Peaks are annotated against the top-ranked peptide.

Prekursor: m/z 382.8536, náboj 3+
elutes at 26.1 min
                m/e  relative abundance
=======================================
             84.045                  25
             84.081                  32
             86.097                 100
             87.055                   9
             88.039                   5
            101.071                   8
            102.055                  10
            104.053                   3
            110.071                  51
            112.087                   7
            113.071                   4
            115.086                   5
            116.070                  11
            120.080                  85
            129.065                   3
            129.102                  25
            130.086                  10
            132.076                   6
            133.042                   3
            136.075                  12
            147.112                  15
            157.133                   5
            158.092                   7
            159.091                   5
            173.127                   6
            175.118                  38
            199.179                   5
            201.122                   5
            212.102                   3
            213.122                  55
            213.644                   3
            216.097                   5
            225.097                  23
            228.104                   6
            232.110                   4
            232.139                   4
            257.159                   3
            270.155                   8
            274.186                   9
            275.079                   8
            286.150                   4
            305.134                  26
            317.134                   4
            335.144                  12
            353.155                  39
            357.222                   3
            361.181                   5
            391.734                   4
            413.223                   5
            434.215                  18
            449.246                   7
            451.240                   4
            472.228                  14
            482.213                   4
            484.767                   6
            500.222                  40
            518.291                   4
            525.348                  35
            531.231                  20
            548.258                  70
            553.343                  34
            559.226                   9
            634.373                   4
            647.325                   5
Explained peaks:
immonium Q-17 84.045
immonium N 87.055
immonium Q 101.071
immonium H 110.071
immonium R-17 112.087
immonium F 120.080
immonium C(cam) 133.042
y1-17 158.092
y1 175.118
int SQ 216.097
b2 225.097
y2-17 257.159
y2 274.186
int NC[+57.0215] 275.079
b3-18 335.144
b3 353.155
y3 434.215
a4 472.228
b4-18 482.213
b4 500.222
y4-17 531.231
y4 548.258
y5 647.325
Likeliest peptide: HSQFVNC[+57.0215]VR (near certain, 99%)
Bond coverage: 7 of 8
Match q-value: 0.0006
Protein: WD repeat domain 1 (WDR1, A0A671UFB5)
Organism: Sparus aurata
Neutral mass: 1145.539 Da
Order not shown by the fragments: H1-S2

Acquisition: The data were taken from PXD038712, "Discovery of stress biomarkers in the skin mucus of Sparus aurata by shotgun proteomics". Species sampled: Sparus aurata. The sample: material: skin mucus; treatment: hypoxia. The proteins underwent trypsin digestion. The experiment used Q Exactive as its mass spectrometer.